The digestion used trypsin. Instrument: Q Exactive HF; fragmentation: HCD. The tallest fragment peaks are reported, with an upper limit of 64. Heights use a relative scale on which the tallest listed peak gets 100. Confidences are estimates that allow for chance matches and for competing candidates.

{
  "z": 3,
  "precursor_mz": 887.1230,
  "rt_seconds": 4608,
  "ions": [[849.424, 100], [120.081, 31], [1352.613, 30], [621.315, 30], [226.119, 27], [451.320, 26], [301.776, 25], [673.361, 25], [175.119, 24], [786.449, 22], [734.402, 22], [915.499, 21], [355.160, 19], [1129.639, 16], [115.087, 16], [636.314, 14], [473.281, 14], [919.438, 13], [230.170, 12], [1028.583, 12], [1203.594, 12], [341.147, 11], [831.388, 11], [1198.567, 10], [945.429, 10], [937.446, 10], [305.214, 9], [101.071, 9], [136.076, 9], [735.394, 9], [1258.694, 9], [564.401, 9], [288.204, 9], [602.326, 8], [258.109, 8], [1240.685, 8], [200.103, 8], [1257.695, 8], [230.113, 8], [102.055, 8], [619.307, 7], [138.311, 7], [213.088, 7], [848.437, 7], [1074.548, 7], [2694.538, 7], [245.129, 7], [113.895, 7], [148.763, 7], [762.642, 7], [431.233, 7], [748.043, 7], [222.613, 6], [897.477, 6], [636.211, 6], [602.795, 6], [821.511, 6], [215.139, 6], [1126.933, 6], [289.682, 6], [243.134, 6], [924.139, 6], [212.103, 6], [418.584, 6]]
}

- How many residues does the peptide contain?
  Length: 21 residues.

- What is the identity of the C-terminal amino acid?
  Arginine, R.

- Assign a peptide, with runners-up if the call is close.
  1) [+304.2071]-NSDIDPQEAQQTLEIAEANLR	99%

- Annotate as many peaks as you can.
  175.119 = y1, 288.204 = y2, 473.281 = y4, 602.326 = y5, 673.361 = y6, 786.449 = y7, 915.499 = y8, 1028.583 = y9, 1129.639 = y10, 1257.695 = y11, 621.315 = b3, 734.402 = b4, 849.424 = b5, 1074.548 = b7, 1203.594 = b8, 897.477 = y8-H2O, 848.437 = y15-H2O^2, 200.103 = int. AQ, 212.103 = int. QT-H2O, 213.088 = int. DP, 215.139 = int. TL, 226.119 = int. PQ, 230.113 = int. QT, 243.134 = int. LE, 258.109 = int. QE, 341.147 = int. DPQ, 355.160 = int. PQE, 101.071 = imm Q, 102.055 = imm E, 305.214 = tag ion, 1258.694 = y11 13C

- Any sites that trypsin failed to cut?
  Count: 0.